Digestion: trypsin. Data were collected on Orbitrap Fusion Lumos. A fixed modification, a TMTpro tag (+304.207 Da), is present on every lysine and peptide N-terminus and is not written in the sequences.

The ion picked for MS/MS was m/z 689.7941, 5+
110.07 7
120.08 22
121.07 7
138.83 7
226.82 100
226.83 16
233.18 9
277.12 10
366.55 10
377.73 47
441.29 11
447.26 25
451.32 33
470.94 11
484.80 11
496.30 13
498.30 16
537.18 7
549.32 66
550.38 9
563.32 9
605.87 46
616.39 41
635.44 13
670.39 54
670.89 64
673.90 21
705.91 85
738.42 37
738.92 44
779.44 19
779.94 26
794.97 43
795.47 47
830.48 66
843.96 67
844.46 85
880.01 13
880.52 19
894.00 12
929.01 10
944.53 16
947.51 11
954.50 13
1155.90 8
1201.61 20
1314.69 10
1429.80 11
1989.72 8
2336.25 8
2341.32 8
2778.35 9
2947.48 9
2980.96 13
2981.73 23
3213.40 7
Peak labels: 451.32 -> y1+ +K | 550.38 -> y2+ +V | 616.39 -> y8++ | 673.90 -> y9++ +N(+0.98) | 738.42 -> y10++ +E | 794.97 -> y11++ +L | 830.48 -> y12++ +A | 880.01 -> y13++ +V | 944.53 -> y14++ +E | 441.29 -> b3++ +SGK | 484.80 -> b4++ +S | 549.32 -> b5++ +E | 605.87 -> b6++ +L | 670.39 -> b7++ +E | 705.91 -> b8++ +A | 779.44 -> b9++ +F | 843.96 -> b10++ +E | 929.01 -> b12++ +VA | 277.12 -> int. FE | 120.08 -> immonium F | 670.89 -> b7++ isotope | 738.92 -> y10++ isotope | 779.94 -> b9++ isotope | 795.47 -> y11++ isotope | 844.46 -> b10++ isotope | 880.52 -> y13++ isotope
Best candidate: SGKSELEAFEVALEN(+0.98)VRPTVEVK (prob. 0.98)
Mods: deamidation on N15
Molecular formula: C135[13C]21H257N31[15N]6O48
Share of listed intensity explained: 67%
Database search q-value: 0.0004
Order not fixed by the main ion series: S1-K3, V16-E21